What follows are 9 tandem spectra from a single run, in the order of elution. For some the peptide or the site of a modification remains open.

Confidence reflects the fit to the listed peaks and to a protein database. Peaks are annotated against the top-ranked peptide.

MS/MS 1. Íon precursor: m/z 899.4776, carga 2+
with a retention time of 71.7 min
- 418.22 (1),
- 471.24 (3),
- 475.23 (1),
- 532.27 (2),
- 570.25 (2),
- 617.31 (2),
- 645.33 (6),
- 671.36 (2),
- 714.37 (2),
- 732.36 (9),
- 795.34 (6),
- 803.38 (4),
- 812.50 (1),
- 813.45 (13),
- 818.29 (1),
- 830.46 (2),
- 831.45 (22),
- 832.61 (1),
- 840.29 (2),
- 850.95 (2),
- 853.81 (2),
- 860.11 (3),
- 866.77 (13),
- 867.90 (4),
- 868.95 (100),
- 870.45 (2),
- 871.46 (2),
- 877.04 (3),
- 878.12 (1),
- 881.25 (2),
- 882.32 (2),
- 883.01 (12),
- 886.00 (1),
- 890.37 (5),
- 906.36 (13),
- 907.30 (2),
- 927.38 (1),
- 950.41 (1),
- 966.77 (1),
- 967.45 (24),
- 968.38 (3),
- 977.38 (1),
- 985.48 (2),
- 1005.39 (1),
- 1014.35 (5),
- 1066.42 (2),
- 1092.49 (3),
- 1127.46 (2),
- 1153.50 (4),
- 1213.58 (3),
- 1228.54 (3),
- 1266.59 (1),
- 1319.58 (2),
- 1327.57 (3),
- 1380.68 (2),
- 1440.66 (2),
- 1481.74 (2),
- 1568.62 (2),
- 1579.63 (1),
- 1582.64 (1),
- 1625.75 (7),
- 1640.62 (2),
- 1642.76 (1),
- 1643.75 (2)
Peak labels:
y(5) 840.29
y(7) 1014.35
y(9) 1228.54
y(10) 1327.57
b(3) 471.24
b(4) 570.25
prec-H2O++ 890.37
Matches:
1) [TMT6plex]-GAIVTISSGSC[Carbamidomethyl]C[Carbamidomethyl]K[TMT6plex] (more likely than not)
Precursor neutral mass: 1796.941 Da

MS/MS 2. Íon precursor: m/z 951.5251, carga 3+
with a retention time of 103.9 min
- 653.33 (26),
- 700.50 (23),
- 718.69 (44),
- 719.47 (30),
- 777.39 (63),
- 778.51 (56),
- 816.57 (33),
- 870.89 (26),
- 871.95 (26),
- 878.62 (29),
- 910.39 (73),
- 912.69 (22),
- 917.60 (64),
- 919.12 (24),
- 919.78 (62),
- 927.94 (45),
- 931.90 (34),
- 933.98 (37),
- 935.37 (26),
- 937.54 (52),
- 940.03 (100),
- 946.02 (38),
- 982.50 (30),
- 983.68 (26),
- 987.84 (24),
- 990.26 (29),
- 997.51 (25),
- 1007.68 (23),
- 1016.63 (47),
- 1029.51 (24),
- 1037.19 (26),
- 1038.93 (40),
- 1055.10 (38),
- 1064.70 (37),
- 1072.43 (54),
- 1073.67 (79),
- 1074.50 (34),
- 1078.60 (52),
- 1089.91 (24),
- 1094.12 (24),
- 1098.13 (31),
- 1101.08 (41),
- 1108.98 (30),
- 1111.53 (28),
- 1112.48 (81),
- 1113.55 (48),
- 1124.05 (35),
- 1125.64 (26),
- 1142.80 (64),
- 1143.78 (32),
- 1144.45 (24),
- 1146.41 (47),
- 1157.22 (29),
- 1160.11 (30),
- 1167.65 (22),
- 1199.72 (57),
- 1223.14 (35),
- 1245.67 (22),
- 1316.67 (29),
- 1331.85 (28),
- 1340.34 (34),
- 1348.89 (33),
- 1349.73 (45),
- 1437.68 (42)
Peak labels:
y(7) 777.39
y(8) 878.62
y(10) 1072.43
y(17)++ 870.89
y(22)++ 1142.80
b(7) 997.51
b(8) 1112.48
b(16)++ 919.78
b(17)++ 987.84
b(18)++ 1038.93
b(18)-H2O++ 1029.51
b(8) isotope 1113.55
Matches:
1) [TMT6plex]-LLLENNAN[Deamidated]PNLATTAGHTPLHIAAR (less likely)
2) [TMT6plex]-LLLENN[Deamidated]ANPNLATTAGHTPLHIAAR (less likely)
3) [TMT6plex]-LLLEN[Deamidated]NANPNLATTAGHTPLHIAAR (less likely)
The doubt is over which residue is modified.
Precursor neutral mass: 2851.553 Da

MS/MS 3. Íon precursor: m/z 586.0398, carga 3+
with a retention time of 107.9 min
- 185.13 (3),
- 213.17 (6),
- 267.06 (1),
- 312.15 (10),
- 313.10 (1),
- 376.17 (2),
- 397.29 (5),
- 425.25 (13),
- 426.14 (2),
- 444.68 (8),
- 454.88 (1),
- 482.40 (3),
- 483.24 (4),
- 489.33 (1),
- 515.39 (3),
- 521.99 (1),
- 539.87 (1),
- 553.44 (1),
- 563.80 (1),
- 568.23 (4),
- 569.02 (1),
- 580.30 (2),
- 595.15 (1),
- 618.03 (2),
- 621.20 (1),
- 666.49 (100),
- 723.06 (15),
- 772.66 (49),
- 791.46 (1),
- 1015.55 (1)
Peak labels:
y(2) 489.33
y(7)++ 483.24
y(11)++ 666.49
y(11)+++ 444.68
y(12)++ 723.06
y(12)+++ 482.40
y(13)++ 772.66
y(13)+++ 515.39
b(2) 213.17
b(3) 312.15
b(4) 425.25
b(8) 791.46
a(2) 185.13
a(4) 397.29
b(4) isotope 426.14
Matches:
1) VIVIPVGIGPHANLK[TMT6plex] (almost certain)
Modifications: a TMT 6/10/11-plex tag on K15; Species: Homo sapiens; Precursor neutral mass: 1755.098 Da

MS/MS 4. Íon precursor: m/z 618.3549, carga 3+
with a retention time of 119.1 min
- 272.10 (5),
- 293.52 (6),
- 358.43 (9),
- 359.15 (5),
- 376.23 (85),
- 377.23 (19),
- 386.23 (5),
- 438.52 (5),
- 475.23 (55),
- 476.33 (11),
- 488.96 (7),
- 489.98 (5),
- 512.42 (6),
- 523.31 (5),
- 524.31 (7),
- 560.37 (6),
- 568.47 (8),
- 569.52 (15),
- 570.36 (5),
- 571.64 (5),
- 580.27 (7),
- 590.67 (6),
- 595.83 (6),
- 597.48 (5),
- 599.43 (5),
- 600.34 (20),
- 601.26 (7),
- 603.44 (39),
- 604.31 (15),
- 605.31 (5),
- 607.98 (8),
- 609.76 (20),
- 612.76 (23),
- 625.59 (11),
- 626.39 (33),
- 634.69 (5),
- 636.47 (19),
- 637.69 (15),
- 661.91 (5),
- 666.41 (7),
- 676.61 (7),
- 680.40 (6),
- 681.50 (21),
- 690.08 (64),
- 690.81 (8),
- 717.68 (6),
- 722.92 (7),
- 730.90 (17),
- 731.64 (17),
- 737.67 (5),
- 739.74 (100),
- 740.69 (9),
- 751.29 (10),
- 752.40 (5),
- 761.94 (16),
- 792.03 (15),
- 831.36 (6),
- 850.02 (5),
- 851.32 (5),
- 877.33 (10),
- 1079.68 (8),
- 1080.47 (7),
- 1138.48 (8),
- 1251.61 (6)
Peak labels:
y(1) 376.23
y(2) 475.23
y(3) 603.44
y(5) 831.36
y(13)++ 877.33
b(10)++ 569.52
b(11)++ 625.59
b(12)++ 690.08
b(13)++ 739.74
y(1) isotope 377.23
y(2) isotope 476.33
y(3) isotope 604.31
Matches:
1) VHINPNSLFDIQVK[TMT6plex] (almost certain)
Modifications: a TMT 6/10/11-plex tag on K14; Species: Homo sapiens; Precursor neutral mass: 1852.043 Da

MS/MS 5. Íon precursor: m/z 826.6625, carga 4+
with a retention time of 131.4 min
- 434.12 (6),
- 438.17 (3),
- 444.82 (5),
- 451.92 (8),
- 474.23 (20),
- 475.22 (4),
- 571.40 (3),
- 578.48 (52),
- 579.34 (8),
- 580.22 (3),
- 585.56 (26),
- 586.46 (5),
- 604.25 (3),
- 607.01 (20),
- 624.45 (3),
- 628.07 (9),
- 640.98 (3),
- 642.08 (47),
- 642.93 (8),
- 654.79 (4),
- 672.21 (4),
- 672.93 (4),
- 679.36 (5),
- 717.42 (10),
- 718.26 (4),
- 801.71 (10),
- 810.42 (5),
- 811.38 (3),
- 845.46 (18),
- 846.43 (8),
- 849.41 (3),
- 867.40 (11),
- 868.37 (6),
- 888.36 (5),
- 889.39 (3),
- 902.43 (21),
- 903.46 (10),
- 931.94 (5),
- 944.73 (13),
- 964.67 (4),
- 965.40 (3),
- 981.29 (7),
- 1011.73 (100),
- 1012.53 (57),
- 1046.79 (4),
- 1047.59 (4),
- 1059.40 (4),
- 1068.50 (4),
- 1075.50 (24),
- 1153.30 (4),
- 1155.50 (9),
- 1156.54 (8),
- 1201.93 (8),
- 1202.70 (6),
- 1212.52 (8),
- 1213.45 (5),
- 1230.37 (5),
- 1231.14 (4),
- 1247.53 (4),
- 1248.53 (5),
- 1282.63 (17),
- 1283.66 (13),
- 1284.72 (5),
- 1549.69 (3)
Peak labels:
y(4) 474.23
y(8) 888.36
y(8)++ 444.82
y(11) 1155.50
y(11)++ 578.48
y(12) 1212.52
y(12)++ 607.01
y(21)++ 1011.73
y(25)++ 1201.93
b(2) 434.12
b(5) 717.42
b(6) 845.46
b(7) 902.43
b(7)++ 451.92
b(10)++ 585.56
b(11) 1282.63
b(11)++ 642.08
b(14) 1549.69
b(21)++ 1075.50
y(4) isotope 475.22
b(5) isotope 718.26
b(6) isotope 846.43
y(8) isotope 889.39
b(7) isotope 903.46
y(11) isotope 1156.54
y(12) isotope 1213.45
b(11) isotope 1283.66
Matches:
1) [TMT6plex]-GFP[Oxidation]GIQGPP[Oxidation]GLP[Oxidation]GPP[Oxidation]GAAVMGPP[Oxidation]GP[Oxidation]PGFP[Oxidation]GER (less likely)
2) [TMT6plex]-GFP[Oxidation]GIQGPP[Oxidation]GLP[Oxidation]GPPGAAVM[Oxidation]GPP[Oxidation]GPP[Oxidation]GFP[Oxidation]GER (less likely)
The doubt is over which residue is modified.
Precursor neutral mass: 3302.621 Da

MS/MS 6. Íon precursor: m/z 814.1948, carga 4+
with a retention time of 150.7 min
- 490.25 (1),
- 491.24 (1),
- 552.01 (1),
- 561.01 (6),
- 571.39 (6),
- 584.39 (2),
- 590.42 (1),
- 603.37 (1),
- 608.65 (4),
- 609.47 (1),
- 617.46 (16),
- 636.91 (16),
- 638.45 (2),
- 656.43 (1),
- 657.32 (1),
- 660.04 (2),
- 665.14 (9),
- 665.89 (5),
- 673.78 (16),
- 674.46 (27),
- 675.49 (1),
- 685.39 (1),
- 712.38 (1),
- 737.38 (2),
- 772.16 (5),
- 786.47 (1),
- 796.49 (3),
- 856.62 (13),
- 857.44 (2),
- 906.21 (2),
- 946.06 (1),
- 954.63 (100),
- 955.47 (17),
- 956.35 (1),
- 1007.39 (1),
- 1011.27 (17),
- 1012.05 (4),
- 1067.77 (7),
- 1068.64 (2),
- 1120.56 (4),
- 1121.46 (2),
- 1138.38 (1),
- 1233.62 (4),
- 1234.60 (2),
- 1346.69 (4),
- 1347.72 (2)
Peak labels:
y(15)++ 856.62
y(15)+++ 571.39
y(17)++ 954.63
y(17)+++ 636.91
y(18)++ 1011.27
y(19)++ 1067.77
b(11) 1120.56
b(11)++ 561.01
b(12) 1233.62
b(12)++ 617.46
b(13) 1346.69
b(13)++ 673.78
b(15)++ 772.16
b(11) isotope 1121.46
b(12) isotope 1234.60
b(13) isotope 1347.72
Matches:
1) HIAQLAGNSDLILPVPAFNVINGGSHAGNK[TMT6plex] (highly likely)
Modifications: a TMT 6/10/11-plex tag on K30; Species: Homo sapiens; Precursor neutral mass: 3252.750 Da

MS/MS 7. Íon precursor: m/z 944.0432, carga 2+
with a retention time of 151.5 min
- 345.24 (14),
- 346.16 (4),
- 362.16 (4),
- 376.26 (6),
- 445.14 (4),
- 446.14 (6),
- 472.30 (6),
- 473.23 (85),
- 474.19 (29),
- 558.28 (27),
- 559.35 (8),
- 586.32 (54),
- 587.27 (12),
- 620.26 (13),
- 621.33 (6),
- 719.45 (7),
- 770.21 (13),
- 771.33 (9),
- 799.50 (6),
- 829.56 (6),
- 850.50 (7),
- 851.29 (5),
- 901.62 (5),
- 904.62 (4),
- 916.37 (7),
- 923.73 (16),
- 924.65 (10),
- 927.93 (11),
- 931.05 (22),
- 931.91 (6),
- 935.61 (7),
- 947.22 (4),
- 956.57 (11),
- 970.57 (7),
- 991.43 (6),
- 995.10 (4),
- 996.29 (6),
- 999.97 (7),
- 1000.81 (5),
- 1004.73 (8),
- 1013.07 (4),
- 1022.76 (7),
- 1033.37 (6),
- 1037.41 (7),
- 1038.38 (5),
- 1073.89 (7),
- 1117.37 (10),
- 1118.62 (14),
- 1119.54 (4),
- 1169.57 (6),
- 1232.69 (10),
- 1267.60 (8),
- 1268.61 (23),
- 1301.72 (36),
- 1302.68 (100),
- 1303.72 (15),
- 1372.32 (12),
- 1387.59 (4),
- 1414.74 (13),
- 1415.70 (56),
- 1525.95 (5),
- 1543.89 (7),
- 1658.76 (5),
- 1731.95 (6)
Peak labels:
y(1) 376.26
y(3) 620.26
y(4) 719.45
y(5) 850.50
y(10) 1301.72
b(1) 345.24
b(3) 586.32
b(5) 770.21
b(8) 1037.41
b(10) 1267.60
y(12)-NH3 1525.95
a(2) 445.14
a(3) 558.28
y(2) or b(2) 473.23
y(11) or b(11) 1414.74
b(3) isotope 587.27
y(3) isotope 621.33
b(8) isotope 1038.38
Matches:
1) [TMT6plex]-DQIPSPGLMVFPK[TMT6plex] (almost certain)
Modifications: a TMT 6/10/11-plex tag on the N-terminus and a TMT 6/10/11-plex tag on K13; Species: Homo sapiens; Precursor neutral mass: 1886.072 Da

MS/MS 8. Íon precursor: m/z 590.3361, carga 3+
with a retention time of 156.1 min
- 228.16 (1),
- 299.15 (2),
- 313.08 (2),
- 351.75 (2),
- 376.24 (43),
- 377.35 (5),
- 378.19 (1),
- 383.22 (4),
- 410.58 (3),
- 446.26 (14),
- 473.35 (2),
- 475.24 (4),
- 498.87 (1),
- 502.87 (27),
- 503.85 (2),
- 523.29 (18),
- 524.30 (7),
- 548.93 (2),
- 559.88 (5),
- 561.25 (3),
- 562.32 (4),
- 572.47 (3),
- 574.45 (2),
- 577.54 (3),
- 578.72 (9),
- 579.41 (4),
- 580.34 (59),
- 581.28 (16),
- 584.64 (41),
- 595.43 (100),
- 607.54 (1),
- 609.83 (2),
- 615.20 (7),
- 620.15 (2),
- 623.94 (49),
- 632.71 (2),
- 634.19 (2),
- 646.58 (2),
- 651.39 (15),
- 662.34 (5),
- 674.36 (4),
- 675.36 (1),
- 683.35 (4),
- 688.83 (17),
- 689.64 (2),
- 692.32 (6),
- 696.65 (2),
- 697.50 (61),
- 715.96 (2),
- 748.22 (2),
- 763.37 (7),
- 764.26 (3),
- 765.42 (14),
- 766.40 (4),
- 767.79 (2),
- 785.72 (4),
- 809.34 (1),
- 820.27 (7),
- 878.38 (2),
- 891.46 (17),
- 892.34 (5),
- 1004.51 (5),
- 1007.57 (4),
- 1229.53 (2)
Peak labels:
y(1) 376.24
y(2) 523.29
y(3) 580.34
y(4) 651.39
y(5) 765.42
y(5)++ 383.22
b(4) 692.32
b(5) 763.37
b(6) 820.27
b(7) 891.46
b(7)++ 446.26
b(8) 1004.51
b(8)++ 502.87
b(9)++ 559.88
b(10)++ 595.43
b(11)++ 623.94
b(12)++ 697.50
y(3)-H2O 562.32
b(3)-H2O 561.25
b(4)-H2O 674.36
b(12)-H2O++ or b(12)-NH3++ 688.83
prec-H2O+++ 584.64
y(1) isotope 377.35
y(2) isotope 524.30
y(3) isotope 581.28
b(4)-H2O isotope 675.36
b(5) isotope 764.26
y(5) isotope 766.40
b(7) isotope 892.34
Matches:
1) [TMT6plex]-DFSLAGALNAGFK[TMT6plex] (almost certain)
Modifications: a TMT 6/10/11-plex tag on the N-terminus and a TMT 6/10/11-plex tag on K13; Species: Homo sapiens; Precursor neutral mass: 1767.986 Da; Termini: one end was not made by the enzyme

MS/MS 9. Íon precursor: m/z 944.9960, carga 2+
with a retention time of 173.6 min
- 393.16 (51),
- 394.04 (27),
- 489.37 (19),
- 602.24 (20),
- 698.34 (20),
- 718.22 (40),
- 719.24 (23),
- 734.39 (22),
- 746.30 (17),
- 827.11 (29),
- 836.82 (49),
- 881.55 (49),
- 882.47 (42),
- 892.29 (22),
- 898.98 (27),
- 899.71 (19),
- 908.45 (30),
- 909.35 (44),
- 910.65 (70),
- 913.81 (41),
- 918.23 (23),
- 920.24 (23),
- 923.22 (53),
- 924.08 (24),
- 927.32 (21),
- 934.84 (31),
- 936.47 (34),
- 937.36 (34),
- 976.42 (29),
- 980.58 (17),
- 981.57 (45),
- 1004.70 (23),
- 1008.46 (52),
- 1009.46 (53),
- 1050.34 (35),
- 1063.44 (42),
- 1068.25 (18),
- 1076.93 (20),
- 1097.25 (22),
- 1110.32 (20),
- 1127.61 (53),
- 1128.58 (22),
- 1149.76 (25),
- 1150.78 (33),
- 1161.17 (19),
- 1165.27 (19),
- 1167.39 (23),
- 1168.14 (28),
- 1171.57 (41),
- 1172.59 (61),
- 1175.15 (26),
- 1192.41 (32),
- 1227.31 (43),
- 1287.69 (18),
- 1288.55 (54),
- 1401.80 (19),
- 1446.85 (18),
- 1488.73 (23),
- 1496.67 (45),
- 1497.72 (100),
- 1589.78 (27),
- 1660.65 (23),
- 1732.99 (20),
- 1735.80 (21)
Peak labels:
y(3) 393.16
y(6) 718.22
y(7) 881.55
y(8) 980.58
y(9) 1127.61
y(10) 1287.69
b(3) 489.37
b(4) 602.24
b(6) 909.35
b(7) 1008.46
b(8) 1171.57
b(11) 1496.67
a(5) 734.39
y(6) isotope 719.24
y(9) isotope 1128.58
Matches:
1) [TMT6plex]-ATSLC[Carbamidomethyl]FVYPLDFAR (almost certain)
Modifications: a TMT 6/10/11-plex tag on the N-terminus and carbamidomethylation on C5; Precursor neutral mass: 1887.977 Da; Termini: one end was not made by the enzyme

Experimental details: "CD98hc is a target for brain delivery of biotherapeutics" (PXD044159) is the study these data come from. Organism of origin: Homo sapiens. Proteolysis was carried out with trypsin. Fragmentation was carried out by CID, with Orbitrap Fusion as the instrument. Fragments were measured at unit resolution, so match them within 0.5 m/z.